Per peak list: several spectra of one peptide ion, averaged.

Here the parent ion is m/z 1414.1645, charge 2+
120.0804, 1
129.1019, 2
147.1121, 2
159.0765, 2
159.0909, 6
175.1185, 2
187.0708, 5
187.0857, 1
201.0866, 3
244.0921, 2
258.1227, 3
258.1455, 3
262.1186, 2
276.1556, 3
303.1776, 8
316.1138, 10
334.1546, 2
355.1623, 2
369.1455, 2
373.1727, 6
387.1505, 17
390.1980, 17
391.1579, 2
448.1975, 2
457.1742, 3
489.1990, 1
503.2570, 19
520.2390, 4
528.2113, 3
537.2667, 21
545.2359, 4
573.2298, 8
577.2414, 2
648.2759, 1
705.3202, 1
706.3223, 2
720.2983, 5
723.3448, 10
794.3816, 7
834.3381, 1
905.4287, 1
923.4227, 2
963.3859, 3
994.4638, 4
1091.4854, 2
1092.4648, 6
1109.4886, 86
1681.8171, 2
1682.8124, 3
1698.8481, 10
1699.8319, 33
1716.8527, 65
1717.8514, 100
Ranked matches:
- MRAEYEALAEQNRRDAEAWFNEK - 0.90
Mods: none
Monoisotopic mass: 2826.3144 Da
Order not shown by the fragments: M1-R14
Peaks accounted for:
  147.1121 y1
  276.1556 y2
  390.1980 y3
  537.2667 y4
  723.3448 y5
  794.3816 y6
  923.4227 y7
  994.4638 y8
  1109.4886 y9
  129.1019 y1-H2O
  258.1455 y2-H2O
  373.1727 y3-NH3
  520.2390 y4-NH3
  706.3223 y5-NH3
  1091.4854 y9-H2O
  1092.4648 y9-NH3
  834.3381 b7-NH3
  316.1138 int. DAE
  387.1505 int. DAEA
  391.1579 int. FNE
  448.1975 int. WFN
  577.2414 int. WFNE
  120.0804 imm(F)
  159.0909 imm(W)

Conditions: The sample comes from Homo sapiens. Which fragmentation method? HCD.